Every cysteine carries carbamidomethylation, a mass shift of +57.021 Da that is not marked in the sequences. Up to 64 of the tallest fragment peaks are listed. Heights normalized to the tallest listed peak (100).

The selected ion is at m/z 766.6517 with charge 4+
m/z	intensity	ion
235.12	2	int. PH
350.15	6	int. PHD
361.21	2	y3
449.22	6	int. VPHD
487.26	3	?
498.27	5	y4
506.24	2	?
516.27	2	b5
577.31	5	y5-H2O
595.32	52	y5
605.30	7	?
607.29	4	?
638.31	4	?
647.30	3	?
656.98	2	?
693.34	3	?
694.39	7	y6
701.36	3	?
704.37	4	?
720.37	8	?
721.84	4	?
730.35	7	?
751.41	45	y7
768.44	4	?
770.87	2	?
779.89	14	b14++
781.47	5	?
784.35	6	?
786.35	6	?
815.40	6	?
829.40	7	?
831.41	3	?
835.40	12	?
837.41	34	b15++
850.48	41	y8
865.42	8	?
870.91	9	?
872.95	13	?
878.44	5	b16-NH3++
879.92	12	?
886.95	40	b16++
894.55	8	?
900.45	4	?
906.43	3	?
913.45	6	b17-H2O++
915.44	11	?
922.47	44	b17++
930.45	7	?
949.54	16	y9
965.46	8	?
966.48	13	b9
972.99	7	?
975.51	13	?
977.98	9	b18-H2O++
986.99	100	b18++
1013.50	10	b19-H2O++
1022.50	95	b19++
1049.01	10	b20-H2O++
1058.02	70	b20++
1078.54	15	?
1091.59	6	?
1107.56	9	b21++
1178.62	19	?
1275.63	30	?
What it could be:
  LTTAEIEHALVQHDDVAEAAVVGVPHDVK (prob. 0.99)
Molecular formula: C134H215N37O45
Error: +3.4 ppm
Intensity explained: 70%
Measured neutral mass: 3062.578 Da
Residues whose order the peaks leave open: L1-E5, I6-A9, L10-D14, D27-K29

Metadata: Species in the dataset: Homo sapiens and Toxoplasma gondii RH. Sample conditions: strain: RH AP2XII-1 mAID / AP2XI-2 mAID; material: infected human foreskin fibroblast cells; genotype: AP2XII-1 and AP2XI-2 conditional double knockdown (auxin-inducible degron); treatment: indole-3-acetic acid (AP2 depletion); time: 48 h; medium: DMEM with 10% fetal bovine serum. The peptides result from digestion with trypsin. Instrument: Q Exactive HF.